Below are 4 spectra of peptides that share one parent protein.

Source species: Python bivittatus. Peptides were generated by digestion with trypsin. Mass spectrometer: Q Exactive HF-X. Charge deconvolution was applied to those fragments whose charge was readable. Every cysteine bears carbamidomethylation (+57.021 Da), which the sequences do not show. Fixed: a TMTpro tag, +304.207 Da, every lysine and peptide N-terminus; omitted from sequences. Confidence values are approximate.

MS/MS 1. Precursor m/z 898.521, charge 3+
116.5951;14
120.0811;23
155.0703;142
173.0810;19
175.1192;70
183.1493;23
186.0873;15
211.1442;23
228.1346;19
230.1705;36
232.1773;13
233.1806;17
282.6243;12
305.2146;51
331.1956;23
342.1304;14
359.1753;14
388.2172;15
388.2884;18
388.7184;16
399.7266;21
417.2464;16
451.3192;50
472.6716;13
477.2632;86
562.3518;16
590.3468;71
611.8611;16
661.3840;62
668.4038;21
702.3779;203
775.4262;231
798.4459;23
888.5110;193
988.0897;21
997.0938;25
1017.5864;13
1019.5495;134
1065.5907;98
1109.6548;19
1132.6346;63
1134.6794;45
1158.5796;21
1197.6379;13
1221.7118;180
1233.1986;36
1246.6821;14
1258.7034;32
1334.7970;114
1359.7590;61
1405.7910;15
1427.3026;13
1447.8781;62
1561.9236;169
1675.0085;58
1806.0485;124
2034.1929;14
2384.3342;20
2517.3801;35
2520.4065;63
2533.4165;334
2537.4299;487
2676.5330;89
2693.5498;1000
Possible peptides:
* GDLANIMINLLSKPSTLER (confident)
Fragment matches:
116.5951;14 [?]
120.0811;23 [?]
155.0703;142 [?]
173.0810;19 [?]
175.1192;70 [y1]
183.1493;23 [?]
186.0873;15 [AN internal]
211.1442;23 [?]
228.1346;19 [NI internal]
230.1705;36 [?]
232.1773;13 [?]
233.1806;17 [?]
282.6243;12 [?]
305.2146;51 [tag ion]
331.1956;23 [?]
342.1304;14 [?]
359.1753;14 [NIM internal]
388.2172;15 [?]
388.2884;18 [?]
388.7184;16 [?]
399.7266;21 [?]
417.2464;16 [y3]
451.3192;50 [?]
472.6716;13 [?]
477.2632;86 [b2]
562.3518;16 [a3]
590.3468;71 [b3]
611.8611;16 [?]
661.3840;62 [b4]
668.4038;21 [?]
702.3779;203 [y6]
775.4262;231 [b5]
798.4459;23 [?]
888.5110;193 [b6]
988.0897;21 [b13-NH3^2+]
997.0938;25 [?]
1017.5864;13 [?]
1019.5495;134 [b7]
1065.5907;98 [?]
1109.6548;19 [?]
1132.6346;63 [b8]
1134.6794;45 [y7]
1158.5796;21 [?]
1197.6379;13 [?]
1221.7118;180 [y8]
1233.1986;36 [?]
1246.6821;14 [b9]
1258.7034;32 [?]
1334.7970;114 [y9]
1359.7590;61 [b10]
1405.7910;15 [?]
1427.3026;13 [?]
1447.8781;62 [y10]
1561.9236;169 [y11]
1675.0085;58 [y12]
1806.0485;124 [y13]
2034.1929;14 [?]
2384.3342;20 [?]
2517.3801;35 [?]
2520.4065;63 [?]
2533.4165;334 [?]
2537.4299;487 [?]
2676.5330;89 [?]
2693.5498;1000 [parent]

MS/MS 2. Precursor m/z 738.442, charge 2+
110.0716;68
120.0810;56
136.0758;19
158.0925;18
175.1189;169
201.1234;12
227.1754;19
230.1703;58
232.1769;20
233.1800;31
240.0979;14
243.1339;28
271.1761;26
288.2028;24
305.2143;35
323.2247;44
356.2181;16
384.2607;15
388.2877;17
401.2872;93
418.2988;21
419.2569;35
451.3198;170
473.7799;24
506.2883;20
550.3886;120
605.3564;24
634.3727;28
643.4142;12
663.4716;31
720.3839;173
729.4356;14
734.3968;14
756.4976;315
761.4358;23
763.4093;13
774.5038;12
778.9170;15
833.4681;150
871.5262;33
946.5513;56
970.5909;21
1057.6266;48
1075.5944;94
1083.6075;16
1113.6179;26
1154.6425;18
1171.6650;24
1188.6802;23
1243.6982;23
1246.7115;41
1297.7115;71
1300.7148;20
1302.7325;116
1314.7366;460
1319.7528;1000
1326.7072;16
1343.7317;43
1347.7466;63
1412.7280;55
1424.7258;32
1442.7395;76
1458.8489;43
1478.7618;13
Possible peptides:
* NSVDILELLR (confident)
Fragment matches:
110.0716;68 [?]
120.0810;56 [?]
136.0758;19 [?]
158.0925;18 [y1-NH3]
175.1189;169 [y1]
201.1234;12 [?]
227.1754;19 [?]
230.1703;58 [?]
232.1769;20 [?]
233.1800;31 [?]
240.0979;14 [?]
243.1339;28 [?]
271.1761;26 [y2-NH3]
288.2028;24 [y2]
305.2143;35 [tag ion]
323.2247;44 [?]
356.2181;16 [ILE internal]
384.2607;15 [y3-NH3]
388.2877;17 [?]
401.2872;93 [y3]
418.2988;21 [?]
419.2569;35 [b1]
451.3198;170 [?]
473.7799;24 [?]
506.2883;20 [b2]
550.3886;120 [?]
605.3564;24 [b3]
634.3727;28 [?]
643.4142;12 [y5]
663.4716;31 [?]
720.3839;173 [b4]
729.4356;14 [parent-H2O^2+]
734.3968;14 [?]
756.4976;315 [y6]
761.4358;23 [?]
763.4093;13 [?]
774.5038;12 [?]
778.9170;15 [?]
833.4681;150 [b5]
871.5262;33 [y7]
946.5513;56 [b6]
970.5909;21 [y8]
1057.6266;48 [y9]
1075.5944;94 [b7]
1083.6075;16 [?]
1113.6179;26 [?]
1154.6425;18 [?]
1171.6650;24 [?]
1188.6802;23 [b8]
1243.6982;23 [?]
1246.7115;41 [?]
1297.7115;71 [?]
1300.7148;20 [?]
1302.7325;116 [?]
1314.7366;460 [?]
1319.7528;1000 [?]
1326.7072;16 [?]
1343.7317;43 [?]
1347.7466;63 [?]
1412.7280;55 [?]
1424.7258;32 [?]
1442.7395;76 [?]
1458.8489;43 [?]
1478.7618;13 [?]

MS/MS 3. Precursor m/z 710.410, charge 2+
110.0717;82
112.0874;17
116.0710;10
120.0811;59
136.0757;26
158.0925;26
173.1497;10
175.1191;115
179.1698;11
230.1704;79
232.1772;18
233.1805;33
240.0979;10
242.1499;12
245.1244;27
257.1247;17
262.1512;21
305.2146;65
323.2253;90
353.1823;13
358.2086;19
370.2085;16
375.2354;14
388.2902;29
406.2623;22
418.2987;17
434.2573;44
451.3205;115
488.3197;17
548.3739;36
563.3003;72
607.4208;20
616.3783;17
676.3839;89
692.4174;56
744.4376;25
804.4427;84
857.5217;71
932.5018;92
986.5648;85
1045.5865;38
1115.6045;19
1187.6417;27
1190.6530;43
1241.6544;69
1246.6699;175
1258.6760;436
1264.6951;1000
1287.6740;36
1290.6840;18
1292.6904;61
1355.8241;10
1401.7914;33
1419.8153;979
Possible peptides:
* EEIQQLLSR (confident)
Fragment matches:
110.0717;82 [?]
112.0874;17 [Imm-R-NH3]
116.0710;10 [?]
120.0811;59 [?]
136.0757;26 [?]
158.0925;26 [y1-NH3]
173.1497;10 [?]
175.1191;115 [y1]
179.1698;11 [?]
230.1704;79 [?]
232.1772;18 [?]
233.1805;33 [?]
240.0979;10 [?]
242.1499;12 [?]
245.1244;27 [y2-NH3]
257.1247;17 [?]
262.1512;21 [y2]
305.2146;65 [tag ion]
323.2253;90 [?]
353.1823;13 [?]
358.2086;19 [y3-NH3]
370.2085;16 [?]
375.2354;14 [y3]
388.2902;29 [?]
406.2623;22 [a1]
418.2987;17 [?]
434.2573;44 [b1]
451.3205;115 [?]
488.3197;17 [y4]
548.3739;36 [?]
563.3003;72 [b2]
607.4208;20 [?]
616.3783;17 [y5]
676.3839;89 [b3]
692.4174;56 [?]
744.4376;25 [y6]
804.4427;84 [b4]
857.5217;71 [y7]
932.5018;92 [b5]
986.5648;85 [y8]
1045.5865;38 [b6]
1115.6045;19 [?]
1187.6417;27 [?]
1190.6530;43 [?]
1241.6544;69 [?]
1246.6699;175 [?]
1258.6760;436 [?]
1264.6951;1000 [?]
1287.6740;36 [?]
1290.6840;18 [?]
1292.6904;61 [?]
1355.8241;10 [?]
1401.7914;33 [?]
1419.8153;979 [parent]

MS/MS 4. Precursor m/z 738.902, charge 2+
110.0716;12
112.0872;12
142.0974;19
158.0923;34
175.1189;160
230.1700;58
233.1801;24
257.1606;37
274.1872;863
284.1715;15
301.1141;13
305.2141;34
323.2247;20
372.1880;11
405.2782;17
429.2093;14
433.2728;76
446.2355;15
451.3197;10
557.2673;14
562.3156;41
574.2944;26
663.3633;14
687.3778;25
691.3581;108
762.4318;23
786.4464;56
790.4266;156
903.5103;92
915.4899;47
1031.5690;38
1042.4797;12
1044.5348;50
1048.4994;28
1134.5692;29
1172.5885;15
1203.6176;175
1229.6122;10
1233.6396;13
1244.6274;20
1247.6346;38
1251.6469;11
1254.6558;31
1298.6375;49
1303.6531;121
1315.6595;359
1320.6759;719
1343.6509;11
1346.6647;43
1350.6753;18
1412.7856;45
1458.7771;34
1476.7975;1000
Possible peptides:
* QEEVIQGDVR (confident)
Fragment matches:
110.0716;12 [?]
112.0872;12 [Imm-R-NH3]
142.0974;19 [?]
158.0923;34 [y1-NH3]
175.1189;160 [y1]
230.1700;58 [?]
233.1801;24 [?]
257.1606;37 [y2-NH3]
274.1872;863 [y2]
284.1715;15 [?]
301.1141;13 [QGD internal]
305.2141;34 [tag ion]
323.2247;20 [?]
372.1880;11 [y3-NH3]
405.2782;17 [a1]
429.2093;14 [y4-NH3]
433.2728;76 [b1]
446.2355;15 [y4]
451.3197;10 [?]
557.2673;14 [y5-NH3]
562.3156;41 [b2]
574.2944;26 [y5]
663.3633;14 [a3]
687.3778;25 [y6]
691.3581;108 [b3]
762.4318;23 [a4]
786.4464;56 [y7]
790.4266;156 [b4]
903.5103;92 [b5]
915.4899;47 [y8]
1031.5690;38 [b6]
1042.4797;12 [?]
1044.5348;50 [y9]
1048.4994;28 [?]
1134.5692;29 [?]
1172.5885;15 [?]
1203.6176;175 [b8]
1229.6122;10 [?]
1233.6396;13 [?]
1244.6274;20 [?]
1247.6346;38 [?]
1251.6469;11 [?]
1254.6558;31 [?]
1298.6375;49 [?]
1303.6531;121 [?]
1315.6595;359 [?]
1320.6759;719 [?]
1343.6509;11 [?]
1346.6647;43 [?]
1350.6753;18 [?]
1412.7856;45 [?]
1458.7771;34 [?]
1476.7975;1000 [parent]

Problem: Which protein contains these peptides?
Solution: Xin actin-binding repeat-containing protein 2 (XIRP2, A0A9F2R0K0).